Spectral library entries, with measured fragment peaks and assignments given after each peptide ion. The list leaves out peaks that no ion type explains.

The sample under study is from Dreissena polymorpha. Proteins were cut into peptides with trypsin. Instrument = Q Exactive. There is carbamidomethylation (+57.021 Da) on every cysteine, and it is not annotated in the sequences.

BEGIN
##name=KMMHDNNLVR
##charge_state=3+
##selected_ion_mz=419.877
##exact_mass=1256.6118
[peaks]
(104.053 62) (imm(M));(110.072 999) (imm(H));(112.087 148) (imm(R-NH3));(158.092 64) (y_1-NH3);(175.119 859) (y_1);
(187.089 67) (b_3-H2O²⁺);(187.583 45) (b_3-NH3²⁺);(274.188 232) (y_2);(374.160 233) (b_3-NH3);(387.272 168) (y_3);
(425.714 64) (y_7-NH3²⁺);(434.228 345) (y_7²⁺);(501.313 67) (y_4);(565.266 136) (y_9²⁺);(615.360 211) (y_5);
(730.382 248) (y_6);(867.436 57) (y_7)
END
Confidence: firm

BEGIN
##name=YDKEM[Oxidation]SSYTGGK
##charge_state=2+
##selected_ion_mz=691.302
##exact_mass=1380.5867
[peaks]
(129.102 999) (y_1-H2O);(130.086 63) (y_1-NH3);(136.075 316) (imm(Y));(147.112 220) (y_1);(204.133 71) (y_2);
(244.130 112) (y_3-NH3);(261.155 400) (y_3);(362.203 333) (y_4);(520.258 95) (y_10-CH4SO²⁺);(525.267 94) (y_5);
(536.235 110) (b_4);(543.745 70) (y_10-NH3²⁺);(552.254 264) (y_10²⁺);(699.334 125) (y_7);(846.364 127) (y_8);
(975.405 78) (y_9)
END
Confidence: firm